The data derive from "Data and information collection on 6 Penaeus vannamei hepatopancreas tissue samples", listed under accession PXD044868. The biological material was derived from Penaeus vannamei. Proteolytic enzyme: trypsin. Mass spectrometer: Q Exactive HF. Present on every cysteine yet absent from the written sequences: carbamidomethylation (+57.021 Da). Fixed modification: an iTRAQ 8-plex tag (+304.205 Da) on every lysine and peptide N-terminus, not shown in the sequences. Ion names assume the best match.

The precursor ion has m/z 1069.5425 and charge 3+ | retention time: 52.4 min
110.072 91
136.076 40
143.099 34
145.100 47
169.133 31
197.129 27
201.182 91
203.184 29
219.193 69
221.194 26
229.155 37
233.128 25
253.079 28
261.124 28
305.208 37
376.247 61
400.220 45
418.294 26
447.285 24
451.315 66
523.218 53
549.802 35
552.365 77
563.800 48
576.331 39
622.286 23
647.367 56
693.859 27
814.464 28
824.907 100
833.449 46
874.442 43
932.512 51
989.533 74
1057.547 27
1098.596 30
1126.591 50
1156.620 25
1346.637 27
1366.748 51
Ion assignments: 451.315 = y1, 552.365 = y2, 814.464 = y4, 1346.637 = y9, 376.247 = b1, 447.285 = b2, 576.331 = b3, 647.367 = b4, 833.449 = b5, 932.512 = b6, 989.533 = b7, 1126.591 = b8, 563.800 = b8++, 693.859 = b10++, 824.907 = b12++, 874.442 = b13++, 1098.596 = a8, 233.128 = PY-CO internal, 261.124 = PY internal, 523.218 = PYFD internal, 622.286 = PYFDV internal, 110.072 = imm. H, 136.076 = imm. Y
Suggested sequence: AAEAWVGHPYFDVIDNSTDFDTK, very likely, 90%
Mods: only the fixed ones; Elemental formula: C132[13C]14H212N34[15N]2O45; Precursor error: +7.4 ppm; Explained intensity: 62%; Bonds covered: 15 of 22; Protein: NadR/Ttd14 AAA domain-containing protein (C7M84_011928, A0A423T055); Protein positions: 138-160; Taxon: Penaeus vannamei; Observed mass: 3205.606 Da; Residues whose order the peaks leave open: P9-Y10, F11-D12, D15-D19, F20-D21